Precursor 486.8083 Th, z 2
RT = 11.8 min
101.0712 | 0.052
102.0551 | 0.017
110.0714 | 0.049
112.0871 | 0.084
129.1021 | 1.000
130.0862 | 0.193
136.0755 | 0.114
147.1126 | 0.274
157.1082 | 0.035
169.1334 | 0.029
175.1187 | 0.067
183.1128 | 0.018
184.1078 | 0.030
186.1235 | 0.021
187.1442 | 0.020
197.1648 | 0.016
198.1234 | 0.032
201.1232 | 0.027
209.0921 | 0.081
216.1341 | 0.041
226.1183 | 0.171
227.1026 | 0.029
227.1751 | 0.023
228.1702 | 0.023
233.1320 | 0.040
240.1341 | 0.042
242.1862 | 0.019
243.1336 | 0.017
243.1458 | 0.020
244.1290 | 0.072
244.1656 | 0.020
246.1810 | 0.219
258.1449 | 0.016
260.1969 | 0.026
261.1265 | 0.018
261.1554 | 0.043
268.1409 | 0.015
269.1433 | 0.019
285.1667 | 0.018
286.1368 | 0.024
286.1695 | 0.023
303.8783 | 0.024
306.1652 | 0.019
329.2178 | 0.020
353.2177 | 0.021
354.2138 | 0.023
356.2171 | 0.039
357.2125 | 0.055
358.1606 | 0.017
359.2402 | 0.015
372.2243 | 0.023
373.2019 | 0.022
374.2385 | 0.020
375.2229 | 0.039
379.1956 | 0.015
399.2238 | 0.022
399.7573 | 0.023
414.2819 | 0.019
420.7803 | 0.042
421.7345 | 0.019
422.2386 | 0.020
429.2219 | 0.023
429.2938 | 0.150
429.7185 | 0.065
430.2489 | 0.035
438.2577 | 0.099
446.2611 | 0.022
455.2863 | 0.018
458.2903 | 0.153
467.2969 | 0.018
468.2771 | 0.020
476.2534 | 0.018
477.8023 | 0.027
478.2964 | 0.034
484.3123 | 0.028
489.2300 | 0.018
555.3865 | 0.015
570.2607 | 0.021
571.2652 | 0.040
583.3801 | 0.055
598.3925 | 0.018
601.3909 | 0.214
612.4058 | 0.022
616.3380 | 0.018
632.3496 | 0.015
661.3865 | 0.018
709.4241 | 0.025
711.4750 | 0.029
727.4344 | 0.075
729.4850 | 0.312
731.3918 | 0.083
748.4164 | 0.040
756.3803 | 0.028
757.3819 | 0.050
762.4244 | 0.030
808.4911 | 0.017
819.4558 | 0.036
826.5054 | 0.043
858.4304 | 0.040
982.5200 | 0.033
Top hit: DKKLLEVK
Chance of being right: 99%
PTMs: none
Calculated mass: 971.6015 Da
Precursor mass error: +0.5 ppm
Cleavages seen: 6 of 7
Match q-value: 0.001
Protein: ATP synthase F(0) complex subunit f, mitochondrial (ATP5MF, P56134)
Location: 15-22
Protein's organism: Homo sapiens
Measured neutral mass: 971.602 Da
Annotation:
* 147.1126 = y_1 +K
* 246.1810 = y_2 +V
* 375.2229 = y_3 +E
* 601.3909 = y_5 +LL
* 729.4850 = y_6 +K
* 429.2938 = y_7(2+) +K
* 244.1290 = b_2 +DK
* 372.2243 = b_3 +K
* 598.3925 = b_5 +LL
* 727.4344 = b_6 +E
* 826.5054 = b_7 +V
* 129.1021 = y_1-H2O
* 130.0862 = y_1-NH3
* 228.1702 = y_2-H2O
* 357.2125 = y_3-H2O
* 583.3801 = y_5-H2O
* 711.4750 = y_6-H2O
* 420.7803 = y_7-NH3(2+)
* 226.1183 = b_2-H2O
* 227.1026 = b_2-NH3
* 354.2138 = b_3-H2O
* 467.2969 = b_4-H2O
* 468.2771 = b_4-NH3
* 709.4241 = b_6-H2O
* 808.4911 = b_7-H2O
* 216.1341 = a_2
* 477.8023 = precursor-H2O(2+)
* 478.2964 = precursor-NH3(2+)
* 356.2171 = int. LLE
* 455.2863 = int. LLEV
* 484.3123 = int. KLLE
* 102.0551 = E immonium

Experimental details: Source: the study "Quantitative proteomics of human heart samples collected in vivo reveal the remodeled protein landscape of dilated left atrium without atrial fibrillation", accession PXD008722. Species: Homo sapiens. Protease used: trypsin. MS instrument: Q Exactive | fragmentation: HCD.